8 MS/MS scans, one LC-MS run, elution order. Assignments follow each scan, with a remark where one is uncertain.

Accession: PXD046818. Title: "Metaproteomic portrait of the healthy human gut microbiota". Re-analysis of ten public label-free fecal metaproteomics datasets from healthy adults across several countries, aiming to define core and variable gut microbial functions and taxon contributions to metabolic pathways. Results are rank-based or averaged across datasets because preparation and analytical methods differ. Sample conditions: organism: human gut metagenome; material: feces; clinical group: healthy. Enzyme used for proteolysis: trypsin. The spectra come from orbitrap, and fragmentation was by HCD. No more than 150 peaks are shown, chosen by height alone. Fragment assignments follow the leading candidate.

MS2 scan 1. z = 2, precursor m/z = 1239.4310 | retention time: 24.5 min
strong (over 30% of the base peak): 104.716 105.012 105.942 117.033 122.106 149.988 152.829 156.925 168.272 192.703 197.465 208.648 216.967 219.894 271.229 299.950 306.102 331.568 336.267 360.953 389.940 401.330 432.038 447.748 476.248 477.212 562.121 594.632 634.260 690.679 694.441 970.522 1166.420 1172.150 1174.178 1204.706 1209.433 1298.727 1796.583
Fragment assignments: no ion series assigned
Proposed peptides: unknown

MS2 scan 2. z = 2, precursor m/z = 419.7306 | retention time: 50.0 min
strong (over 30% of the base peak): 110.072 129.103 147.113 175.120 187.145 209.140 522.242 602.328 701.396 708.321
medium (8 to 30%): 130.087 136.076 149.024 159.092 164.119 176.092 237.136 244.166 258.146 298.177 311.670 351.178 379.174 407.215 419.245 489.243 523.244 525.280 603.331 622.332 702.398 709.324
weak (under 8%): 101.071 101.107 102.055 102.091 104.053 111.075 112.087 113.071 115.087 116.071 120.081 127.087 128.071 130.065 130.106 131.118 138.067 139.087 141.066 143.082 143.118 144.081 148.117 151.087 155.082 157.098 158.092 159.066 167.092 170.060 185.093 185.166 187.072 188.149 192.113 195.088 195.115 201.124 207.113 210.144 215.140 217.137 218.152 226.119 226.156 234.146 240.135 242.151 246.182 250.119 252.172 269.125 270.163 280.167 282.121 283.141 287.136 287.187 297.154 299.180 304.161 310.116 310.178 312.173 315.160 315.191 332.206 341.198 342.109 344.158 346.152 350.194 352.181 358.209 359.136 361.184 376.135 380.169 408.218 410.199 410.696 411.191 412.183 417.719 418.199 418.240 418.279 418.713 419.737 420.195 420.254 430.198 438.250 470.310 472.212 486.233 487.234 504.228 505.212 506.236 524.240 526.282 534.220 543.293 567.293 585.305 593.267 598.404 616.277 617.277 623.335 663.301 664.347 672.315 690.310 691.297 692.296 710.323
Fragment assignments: no ion series assigned
Proposed peptides: unidentified

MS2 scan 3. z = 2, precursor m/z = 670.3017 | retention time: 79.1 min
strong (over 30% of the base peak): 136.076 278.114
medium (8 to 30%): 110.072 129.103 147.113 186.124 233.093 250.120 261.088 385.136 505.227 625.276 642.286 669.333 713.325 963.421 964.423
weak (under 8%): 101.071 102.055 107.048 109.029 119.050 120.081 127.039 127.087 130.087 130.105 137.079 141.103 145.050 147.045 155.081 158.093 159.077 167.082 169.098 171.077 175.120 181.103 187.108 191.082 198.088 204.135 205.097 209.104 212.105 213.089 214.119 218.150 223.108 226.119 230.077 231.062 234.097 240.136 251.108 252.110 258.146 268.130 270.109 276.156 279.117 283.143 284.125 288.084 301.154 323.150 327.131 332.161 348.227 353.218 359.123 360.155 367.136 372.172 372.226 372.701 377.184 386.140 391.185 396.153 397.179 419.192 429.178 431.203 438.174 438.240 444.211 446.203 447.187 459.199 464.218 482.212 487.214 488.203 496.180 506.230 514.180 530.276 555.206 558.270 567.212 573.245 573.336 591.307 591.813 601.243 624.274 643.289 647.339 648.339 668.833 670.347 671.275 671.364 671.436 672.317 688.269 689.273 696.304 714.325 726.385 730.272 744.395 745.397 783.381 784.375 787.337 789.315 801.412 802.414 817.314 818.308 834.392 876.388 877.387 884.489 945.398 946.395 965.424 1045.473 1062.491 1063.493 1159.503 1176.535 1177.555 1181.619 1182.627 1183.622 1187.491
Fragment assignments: no ion series assigned
Proposed peptides: no confident match

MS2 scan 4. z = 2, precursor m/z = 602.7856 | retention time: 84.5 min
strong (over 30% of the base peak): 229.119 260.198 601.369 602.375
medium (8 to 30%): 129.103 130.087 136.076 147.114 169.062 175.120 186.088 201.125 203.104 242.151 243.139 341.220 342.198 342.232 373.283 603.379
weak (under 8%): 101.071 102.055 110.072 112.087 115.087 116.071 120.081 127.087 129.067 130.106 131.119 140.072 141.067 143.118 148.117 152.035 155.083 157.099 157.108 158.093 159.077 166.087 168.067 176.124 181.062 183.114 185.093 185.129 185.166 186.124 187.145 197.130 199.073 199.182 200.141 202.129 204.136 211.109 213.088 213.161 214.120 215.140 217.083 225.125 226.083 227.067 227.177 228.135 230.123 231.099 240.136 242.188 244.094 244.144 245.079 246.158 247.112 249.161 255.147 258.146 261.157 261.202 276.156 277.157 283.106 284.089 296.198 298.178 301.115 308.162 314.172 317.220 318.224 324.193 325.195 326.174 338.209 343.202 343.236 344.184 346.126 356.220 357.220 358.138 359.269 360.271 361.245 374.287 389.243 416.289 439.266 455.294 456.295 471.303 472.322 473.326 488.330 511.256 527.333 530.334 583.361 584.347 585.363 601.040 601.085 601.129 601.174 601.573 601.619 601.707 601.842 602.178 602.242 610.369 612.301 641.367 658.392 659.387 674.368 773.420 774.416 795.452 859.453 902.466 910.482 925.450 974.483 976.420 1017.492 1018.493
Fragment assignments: no ion series assigned
Proposed peptides: no confident match

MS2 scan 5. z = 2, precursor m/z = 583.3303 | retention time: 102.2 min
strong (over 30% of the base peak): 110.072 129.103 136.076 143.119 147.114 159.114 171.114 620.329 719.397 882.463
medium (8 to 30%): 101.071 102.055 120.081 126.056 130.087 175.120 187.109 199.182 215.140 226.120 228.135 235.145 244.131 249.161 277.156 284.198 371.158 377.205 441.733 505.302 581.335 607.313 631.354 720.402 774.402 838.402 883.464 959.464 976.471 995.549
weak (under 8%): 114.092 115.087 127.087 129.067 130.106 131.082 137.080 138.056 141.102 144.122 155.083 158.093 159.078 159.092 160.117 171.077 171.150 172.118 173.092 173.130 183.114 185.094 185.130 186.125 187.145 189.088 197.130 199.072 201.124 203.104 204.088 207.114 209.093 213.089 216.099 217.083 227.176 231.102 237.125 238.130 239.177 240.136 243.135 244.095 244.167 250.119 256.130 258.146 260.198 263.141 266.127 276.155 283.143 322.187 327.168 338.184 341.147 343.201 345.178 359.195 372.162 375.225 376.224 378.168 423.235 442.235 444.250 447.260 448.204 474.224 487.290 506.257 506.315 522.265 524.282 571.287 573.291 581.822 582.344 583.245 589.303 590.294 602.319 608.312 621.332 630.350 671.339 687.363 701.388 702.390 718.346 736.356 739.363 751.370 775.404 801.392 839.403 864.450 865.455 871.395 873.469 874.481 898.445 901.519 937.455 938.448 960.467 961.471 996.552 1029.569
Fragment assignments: y1+ at 147.114 | y2+ at 276.155 | y3+ at 377.205 | y4+ at 505.302 | y5+ at 620.329 | y6+ at 719.397 | y7+ at 882.463 | y7++ at 441.733 | y8+ at 995.549 | b2+ at 171.114 | b3+ at 284.198 | b4+ at 447.260 | y1-H2O+ at 129.103 | y1-NH3+ at 130.087 | y2-H2O+ at 258.146 | y3-H2O+ at 359.195 | y4-H2O+ at 487.290 | y5-H2O+ at 602.319 | y6-H2O+ at 701.388 | y7-H2O+ at 864.450 | b8-NH3+ at 873.469 | a2+ at 143.119 | int(II-CO) at 199.182 | int(II) at 227.176 | int(YV-CO) at 235.145 | int(DK) at 244.131 | int(IY-CO) at 249.161 | int(YV) at 263.141 | int(IY) at 277.156 | int(DKT-H2O) at 327.168 | int(VDK) at 343.201 | int(DKT) at 345.178 | int(IYV) at 376.224 | int(YVD) at 378.168 | int(VDKT) at 444.250 | int(DKTE) at 474.224 | imm E at 102.055 | imm Y at 136.076 | y1-H2O+ isotope at 130.106 | imm Y isotope at 137.080 | a2+ isotope at 144.122 | b2+ isotope at 172.118 | y7++ isotope at 442.235 | y5+ isotope at 621.332 | y6-H2O+ isotope at 702.390 | y6+ isotope at 720.402 | y7-H2O+ isotope at 865.455 | y7+ isotope at 883.464 | y8+ isotope at 996.552
Proposed peptides:
1. GIIYVDKTEK [99%]

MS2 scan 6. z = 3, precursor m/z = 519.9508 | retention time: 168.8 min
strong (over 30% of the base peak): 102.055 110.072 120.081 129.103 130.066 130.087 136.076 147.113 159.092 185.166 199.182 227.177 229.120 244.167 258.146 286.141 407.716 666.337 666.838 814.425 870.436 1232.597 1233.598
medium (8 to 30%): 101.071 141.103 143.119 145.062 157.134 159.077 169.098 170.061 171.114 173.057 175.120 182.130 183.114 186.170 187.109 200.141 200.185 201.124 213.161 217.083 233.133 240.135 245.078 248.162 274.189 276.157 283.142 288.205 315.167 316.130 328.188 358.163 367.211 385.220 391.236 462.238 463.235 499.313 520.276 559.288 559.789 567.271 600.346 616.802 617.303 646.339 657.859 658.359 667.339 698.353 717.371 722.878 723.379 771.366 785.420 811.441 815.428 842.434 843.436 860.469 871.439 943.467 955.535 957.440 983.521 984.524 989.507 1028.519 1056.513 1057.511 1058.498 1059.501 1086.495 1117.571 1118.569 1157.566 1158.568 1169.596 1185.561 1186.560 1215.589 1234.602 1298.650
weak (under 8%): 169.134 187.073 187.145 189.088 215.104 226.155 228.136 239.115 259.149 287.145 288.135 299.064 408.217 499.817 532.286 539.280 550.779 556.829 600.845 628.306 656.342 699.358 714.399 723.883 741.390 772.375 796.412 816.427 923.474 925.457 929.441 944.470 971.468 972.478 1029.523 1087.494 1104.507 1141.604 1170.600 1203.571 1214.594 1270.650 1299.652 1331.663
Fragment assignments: y1+ at 147.113 | y2+ at 276.157 | y3+ at 462.238 | y6+ at 860.469 | y7+ at 989.507 | y8+ at 1117.571 | y8++ at 559.288 | y9+ at 1232.597 | y9++ at 616.802 | y10+ at 1331.663 | y10++ at 666.337 | y11++ at 722.878 | b2+ at 227.177 | y1-H2O+ at 129.103 | y1-NH3+ at 130.087 | y2-H2O+ at 258.146 | y8-NH3++ at 550.779 | y9-H2O+ at 1214.594 | a2+ at 199.182 | int(LVD) at 328.188 | imm Q at 101.071 | imm E at 102.055 | imm W at 159.092 | a2+ isotope at 200.185 | y2-H2O+ isotope at 259.149 | y8++ isotope at 559.789 | y9++ isotope at 617.303 | y10++ isotope at 666.838 | y10++ 2nd isotope at 667.339 | y11++ isotope at 723.379 | y11++ 2nd isotope at 723.883 | y8+ isotope at 1118.569 | y9+ isotope at 1233.598 | y9+ 2nd isotope at 1234.602
Proposed peptides:
1. ILVDQERLEWEK [99%]

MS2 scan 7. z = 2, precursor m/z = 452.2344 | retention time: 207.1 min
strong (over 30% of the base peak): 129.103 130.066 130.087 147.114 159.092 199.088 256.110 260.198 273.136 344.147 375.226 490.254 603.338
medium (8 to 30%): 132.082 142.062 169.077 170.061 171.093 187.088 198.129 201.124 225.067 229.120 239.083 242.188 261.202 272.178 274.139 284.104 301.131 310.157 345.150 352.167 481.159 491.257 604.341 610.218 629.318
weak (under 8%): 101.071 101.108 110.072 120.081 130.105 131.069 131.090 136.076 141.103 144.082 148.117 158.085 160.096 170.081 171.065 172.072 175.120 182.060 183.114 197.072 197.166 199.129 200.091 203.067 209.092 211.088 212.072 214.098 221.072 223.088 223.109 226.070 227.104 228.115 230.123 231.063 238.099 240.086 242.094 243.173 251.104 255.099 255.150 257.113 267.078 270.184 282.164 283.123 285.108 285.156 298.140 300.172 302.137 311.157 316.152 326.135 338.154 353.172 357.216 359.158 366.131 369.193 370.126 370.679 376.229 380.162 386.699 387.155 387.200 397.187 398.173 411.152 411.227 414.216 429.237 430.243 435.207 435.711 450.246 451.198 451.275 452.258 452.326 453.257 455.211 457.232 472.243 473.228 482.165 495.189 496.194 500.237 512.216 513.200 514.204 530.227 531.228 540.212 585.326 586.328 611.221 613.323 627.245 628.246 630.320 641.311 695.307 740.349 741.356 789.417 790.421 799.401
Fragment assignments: y1+ at 147.114 | y2+ at 260.198 | y3+ at 375.226 | y4+ at 490.254 | y5+ at 603.338 | y6+ at 789.417 | b2+ at 301.131 | b3+ at 414.216 | y1-H2O+ at 129.103 | y1-NH3+ at 130.087 | y2-H2O+ at 242.188 | y2-NH3+ at 243.173 | y3-H2O+ at 357.216 | y4-H2O+ at 472.243 | y4-NH3+ at 473.228 | y5-H2O+ at 585.326 | y6-NH3++ at 386.699 | b2-H2O+ at 283.123 | b2-NH3+ at 284.104 | b3-NH3+ at 397.187 | b4-NH3+ at 512.216 | b5-NH3+ at 627.245 | a2+ at 273.136 | int(LD-CO) at 201.124 | int(DD-CO) at 203.067 | int(LD) at 229.120 | int(DD) at 231.063 | int(WL-CO) at 272.178 | int(WL) at 300.172 | int(LDD) at 344.147 | int(LDDL) at 457.232 | int(WLDD) at 530.227 | imm K at 101.108 | imm W at 159.092 | y1-H2O+ isotope at 130.105 | y1-NH3+ isotope at 131.090 | y1+ isotope at 148.117 | imm W isotope at 160.096 | int(LD) isotope at 230.123 | y2+ isotope at 261.202 | a2+ isotope at 274.139 | b2-NH3+ isotope at 285.108 | b2+ isotope at 302.137 | int(LDD) isotope at 345.150 | y3+ isotope at 376.229 | y6-NH3++ isotope at 387.200 | y4+ isotope at 491.257 | int(WLDD) isotope at 531.228 | y5-H2O+ isotope at 586.328 | y5+ isotope at 604.341 | b5-NH3+ isotope at 628.246 | y6+ isotope at 790.421
Proposed peptides:
1. NWLDDLK [98%]

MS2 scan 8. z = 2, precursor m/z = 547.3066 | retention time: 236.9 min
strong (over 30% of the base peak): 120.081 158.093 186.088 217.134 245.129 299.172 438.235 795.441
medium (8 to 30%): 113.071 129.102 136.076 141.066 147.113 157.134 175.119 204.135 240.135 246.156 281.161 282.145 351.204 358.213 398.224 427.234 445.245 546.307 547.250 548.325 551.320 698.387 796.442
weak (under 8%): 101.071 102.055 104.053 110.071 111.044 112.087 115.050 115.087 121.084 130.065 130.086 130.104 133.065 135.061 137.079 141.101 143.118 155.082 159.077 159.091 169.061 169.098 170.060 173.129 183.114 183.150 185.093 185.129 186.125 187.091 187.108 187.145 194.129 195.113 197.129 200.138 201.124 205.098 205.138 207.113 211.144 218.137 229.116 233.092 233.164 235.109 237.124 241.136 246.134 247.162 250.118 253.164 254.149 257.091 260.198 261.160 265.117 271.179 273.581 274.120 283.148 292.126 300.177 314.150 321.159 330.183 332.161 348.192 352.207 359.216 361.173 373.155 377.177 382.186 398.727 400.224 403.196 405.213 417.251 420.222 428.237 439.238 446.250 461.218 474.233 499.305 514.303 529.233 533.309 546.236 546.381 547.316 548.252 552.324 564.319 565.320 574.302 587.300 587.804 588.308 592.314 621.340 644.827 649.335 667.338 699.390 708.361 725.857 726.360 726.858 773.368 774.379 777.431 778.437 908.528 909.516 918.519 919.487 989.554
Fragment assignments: no ion series assigned
Proposed peptides: none found